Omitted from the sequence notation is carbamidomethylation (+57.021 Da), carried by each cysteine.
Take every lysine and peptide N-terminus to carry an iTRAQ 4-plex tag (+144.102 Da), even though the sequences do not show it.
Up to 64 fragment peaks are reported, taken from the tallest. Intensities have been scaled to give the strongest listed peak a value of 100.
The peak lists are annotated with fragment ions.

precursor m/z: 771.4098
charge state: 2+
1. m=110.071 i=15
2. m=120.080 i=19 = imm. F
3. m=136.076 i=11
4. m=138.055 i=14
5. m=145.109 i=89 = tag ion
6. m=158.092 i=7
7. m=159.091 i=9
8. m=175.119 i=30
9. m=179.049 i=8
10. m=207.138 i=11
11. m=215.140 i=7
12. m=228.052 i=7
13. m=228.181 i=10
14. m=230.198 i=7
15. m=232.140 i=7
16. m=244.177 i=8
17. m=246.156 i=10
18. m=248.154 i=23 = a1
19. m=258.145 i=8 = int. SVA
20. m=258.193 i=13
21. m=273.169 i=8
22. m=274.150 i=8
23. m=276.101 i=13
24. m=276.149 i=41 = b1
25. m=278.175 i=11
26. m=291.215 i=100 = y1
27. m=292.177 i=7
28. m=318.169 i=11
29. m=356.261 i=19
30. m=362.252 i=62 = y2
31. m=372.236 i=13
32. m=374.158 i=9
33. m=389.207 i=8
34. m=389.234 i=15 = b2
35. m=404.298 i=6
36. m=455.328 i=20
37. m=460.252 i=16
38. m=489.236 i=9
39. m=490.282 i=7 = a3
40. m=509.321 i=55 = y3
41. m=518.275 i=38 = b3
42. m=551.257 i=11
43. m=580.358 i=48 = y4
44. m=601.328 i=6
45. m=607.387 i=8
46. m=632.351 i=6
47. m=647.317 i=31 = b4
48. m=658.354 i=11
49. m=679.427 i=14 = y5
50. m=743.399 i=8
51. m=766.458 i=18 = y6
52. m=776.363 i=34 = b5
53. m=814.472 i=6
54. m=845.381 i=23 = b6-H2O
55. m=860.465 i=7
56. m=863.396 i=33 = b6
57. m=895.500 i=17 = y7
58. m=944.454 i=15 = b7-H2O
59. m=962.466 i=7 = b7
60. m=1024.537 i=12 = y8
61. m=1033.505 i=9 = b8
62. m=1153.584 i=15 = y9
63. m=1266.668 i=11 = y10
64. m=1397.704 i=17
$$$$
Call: MLEEESVAFAK
Confidence: secure
Close rivals: none
Chemical formula: C63[13C]6H112N14[15N]2O21S; Monoisotopic mass: 1540.8051 Da; Precursor mass error: -0.0 ppm; Explained intensity: 64%; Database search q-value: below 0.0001; From protein: Septin-10 (Septin10, Q8C650); Taxon: Mus musculus

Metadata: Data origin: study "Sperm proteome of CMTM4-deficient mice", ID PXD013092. Species sampled: Mus musculus. Experimental condition: material: sperm; itraq mix: Cmtm4 knockout and wild type. The digest was prepared with trypsin. Instrument of acquisition: Q Exactive.